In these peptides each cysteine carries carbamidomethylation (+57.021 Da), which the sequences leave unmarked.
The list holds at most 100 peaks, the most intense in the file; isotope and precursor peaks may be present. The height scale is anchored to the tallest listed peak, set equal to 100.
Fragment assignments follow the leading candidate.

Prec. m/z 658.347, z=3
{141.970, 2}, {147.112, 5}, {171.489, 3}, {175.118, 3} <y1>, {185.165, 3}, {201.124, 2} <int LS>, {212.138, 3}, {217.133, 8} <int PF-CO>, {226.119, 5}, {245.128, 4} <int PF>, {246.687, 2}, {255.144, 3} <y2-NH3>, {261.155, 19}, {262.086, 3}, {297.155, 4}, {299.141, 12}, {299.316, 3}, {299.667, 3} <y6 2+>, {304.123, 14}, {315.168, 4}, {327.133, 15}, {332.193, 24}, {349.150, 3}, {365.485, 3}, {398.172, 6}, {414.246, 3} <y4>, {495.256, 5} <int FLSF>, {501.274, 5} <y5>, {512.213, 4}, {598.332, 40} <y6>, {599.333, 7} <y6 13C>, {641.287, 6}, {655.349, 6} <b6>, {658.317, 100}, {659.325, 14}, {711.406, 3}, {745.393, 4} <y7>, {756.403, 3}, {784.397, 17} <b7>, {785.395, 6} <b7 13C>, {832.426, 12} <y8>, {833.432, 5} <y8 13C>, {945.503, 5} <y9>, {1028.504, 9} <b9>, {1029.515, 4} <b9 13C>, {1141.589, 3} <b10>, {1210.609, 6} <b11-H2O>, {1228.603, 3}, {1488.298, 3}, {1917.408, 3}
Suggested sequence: RGLAEQEPFLSFPSAAPR [99%]
PTMs: none
Theoretical neutral mass: 1972.0167 Da
Explained intensity: 37%
Organism: Bos taurus

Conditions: Source species: Bos taurus. Experimental condition: material: anterior pituitary; time: 21 weeks of age. Enzymatic digestion was performed using trypsin. The instrument was Q Exactive HF, and the fragmentation method was HCD.